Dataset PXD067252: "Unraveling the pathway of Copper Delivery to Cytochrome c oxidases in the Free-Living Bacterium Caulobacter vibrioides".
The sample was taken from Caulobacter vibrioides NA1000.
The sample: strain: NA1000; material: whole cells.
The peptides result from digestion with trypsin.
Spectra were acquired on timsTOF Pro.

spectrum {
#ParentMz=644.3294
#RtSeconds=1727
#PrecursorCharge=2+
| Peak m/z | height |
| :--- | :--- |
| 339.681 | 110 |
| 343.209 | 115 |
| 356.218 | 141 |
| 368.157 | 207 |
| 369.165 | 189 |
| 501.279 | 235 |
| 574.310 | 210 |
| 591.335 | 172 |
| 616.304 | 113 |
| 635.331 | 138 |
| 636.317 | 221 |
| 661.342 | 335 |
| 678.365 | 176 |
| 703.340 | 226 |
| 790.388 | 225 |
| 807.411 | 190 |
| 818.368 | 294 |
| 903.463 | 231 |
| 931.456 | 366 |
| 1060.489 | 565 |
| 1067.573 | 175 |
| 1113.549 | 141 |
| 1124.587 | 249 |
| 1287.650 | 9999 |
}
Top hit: YGFIESPYRR - near certain
Formula: C60H86N16O16
Calculated mass: 1286.6408 Da
Precursor mass error: +2.7 ppm
Intensity explained: 84%
Cleavages seen: 7 of 9
Order not shown by the fragments: P7-R9
Marked peaks: y5++ (339.68), b3+ (368.16), y4-NH3+ (574.31), y4+ (591.34), parent-H2O++ (635.33), y5-NH3+ (661.34), y5+ (678.37), y6-NH3+ (790.39), y6+ (807.41), y7-NH3+ (903.46), y8+ (1067.57), b9+ (1113.55), y9+ (1124.59), parent+ (1287.65)
Looks chimeric with: LIEIDSDSAPAR [z=2] - y3+ (343.21), b3+ (356.22), y5+ (501.28), y6+ (616.30), y7+ (703.34), y8+ (818.37), y10+ (1060.49)